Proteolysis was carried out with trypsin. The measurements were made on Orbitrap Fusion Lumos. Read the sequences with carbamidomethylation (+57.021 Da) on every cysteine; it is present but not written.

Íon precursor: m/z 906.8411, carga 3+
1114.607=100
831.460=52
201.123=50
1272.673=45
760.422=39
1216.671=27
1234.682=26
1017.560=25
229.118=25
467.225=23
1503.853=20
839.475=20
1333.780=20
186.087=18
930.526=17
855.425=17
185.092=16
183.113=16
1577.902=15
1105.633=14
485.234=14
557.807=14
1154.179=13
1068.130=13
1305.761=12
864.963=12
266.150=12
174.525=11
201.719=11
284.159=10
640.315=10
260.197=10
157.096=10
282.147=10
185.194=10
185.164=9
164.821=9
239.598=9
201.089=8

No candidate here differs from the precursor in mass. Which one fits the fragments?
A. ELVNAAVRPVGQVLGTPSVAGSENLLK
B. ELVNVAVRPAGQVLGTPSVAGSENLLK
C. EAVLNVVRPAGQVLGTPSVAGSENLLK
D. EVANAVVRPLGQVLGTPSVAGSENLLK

Result: D, EVANAVVRPLGQVLGTPSVAGSENLLK.

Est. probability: 99%
Labelled peaks: int(PS-CO) 157.096, int(PS) 185.092, int(AN) 186.087, a2 201.123, b2 229.118, y2 260.197, int(PSV-H2O) 266.150, b3-H2O 282.147, int(PSV) 284.159, b5-H2O 467.225, b5 485.234, y11²⁺ 557.807, y7 760.422, y8 831.460, b8 839.475, y9 930.526, y10 1017.560, y21²⁺ 1068.130, y11 1114.607, b12-H2O 1216.671, b12 1234.682, y13 1272.673, a13 1305.761, b13 1333.780, b15 1503.853